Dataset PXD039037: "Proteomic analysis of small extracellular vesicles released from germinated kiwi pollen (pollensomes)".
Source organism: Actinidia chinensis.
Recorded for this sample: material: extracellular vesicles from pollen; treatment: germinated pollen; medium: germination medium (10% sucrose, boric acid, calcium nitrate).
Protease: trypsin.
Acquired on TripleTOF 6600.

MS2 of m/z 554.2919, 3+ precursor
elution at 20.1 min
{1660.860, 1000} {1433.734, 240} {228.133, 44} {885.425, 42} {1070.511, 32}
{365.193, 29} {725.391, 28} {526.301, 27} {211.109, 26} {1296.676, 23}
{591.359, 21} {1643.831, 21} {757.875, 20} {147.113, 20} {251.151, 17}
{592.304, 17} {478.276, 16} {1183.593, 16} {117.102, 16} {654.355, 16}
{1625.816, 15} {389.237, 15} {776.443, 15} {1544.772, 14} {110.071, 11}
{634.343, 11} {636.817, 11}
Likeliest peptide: VQHLLGQC(+57.02)AQHLEK
Estimated probability: 0.99
Mods: carbamidomethylation on C8
Molecular formula: C71H117N23O21S
Calculated monoisotopic mass: 1659.8515 Da
Precursor error: +1.4 ppm
Backbone bonds with an ion: 10 of 13
Residues the ladder does not order: V1-Q2, G6-Q7, L12-E13
Ion assignments:
- 147.113: y1
- 389.237: y3
- 526.301: y4
- 654.355: y5
- 725.391: y6
- 885.425: y7
- 1070.511: y9
- 1183.593: y10
- 592.304: y10++
- 1296.676: y11
- 1433.734: y12
- 228.133: b2
- 365.193: b3
- 478.276: b4
- 591.359: b5
- 776.443: b7
- 636.817: b11++
- 757.875: b13++
- 1544.772: y13-NH3
- 211.109: b2-NH3
- 1660.860: parent
- 110.071: immonium H